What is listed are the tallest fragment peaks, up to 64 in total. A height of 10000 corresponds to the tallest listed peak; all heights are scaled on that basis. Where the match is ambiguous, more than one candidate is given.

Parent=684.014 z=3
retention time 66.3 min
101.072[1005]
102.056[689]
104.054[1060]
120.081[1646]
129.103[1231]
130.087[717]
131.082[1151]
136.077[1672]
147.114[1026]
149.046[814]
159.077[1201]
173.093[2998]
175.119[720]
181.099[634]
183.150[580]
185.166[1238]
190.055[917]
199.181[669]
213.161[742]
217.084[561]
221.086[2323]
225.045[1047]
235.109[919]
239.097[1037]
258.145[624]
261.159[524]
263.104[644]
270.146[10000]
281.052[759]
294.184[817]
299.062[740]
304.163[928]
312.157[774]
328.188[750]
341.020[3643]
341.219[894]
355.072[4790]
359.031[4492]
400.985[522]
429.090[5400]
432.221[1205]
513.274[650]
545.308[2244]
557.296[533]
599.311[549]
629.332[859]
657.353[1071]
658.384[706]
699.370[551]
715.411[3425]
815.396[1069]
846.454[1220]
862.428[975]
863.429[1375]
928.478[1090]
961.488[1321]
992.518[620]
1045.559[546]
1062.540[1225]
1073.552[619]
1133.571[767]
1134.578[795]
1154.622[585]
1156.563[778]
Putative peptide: SAVGYQPTLATDMGLLQER
Probability: 99%
Backbone bonds with an ion: 12 of 18
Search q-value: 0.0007
From protein: ATP synthase subunit beta, mitochondrial (ATP2, P00830)
Location: 310-328
Protein's organism: Saccharomyces cerevisiae
Neutral mass: 2049.020 Da
Fragment ions: 175.12 y1; 304.16 y2; 432.22 y3; 545.31 y4; 658.38 y5; 715.41 y6; 846.45 y7; 961.49 y8; 1062.54 y9; 1133.57 y10; 159.08 b2; 258.15 b3; 131.08 a2; 101.07 immonium Q; 102.06 immonium E; 104.05 immonium M; 136.08 immonium Y; 1134.58 y10 isotope

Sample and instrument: organism=Saccharomyces cerevisiae. Recorded for this sample: material: mitochondria; genotype: wild type; method: Orbitrap Exploris 480, DDA positive mode. Cleavage enzyme: trypsin. Precursors were fragmented using HCD.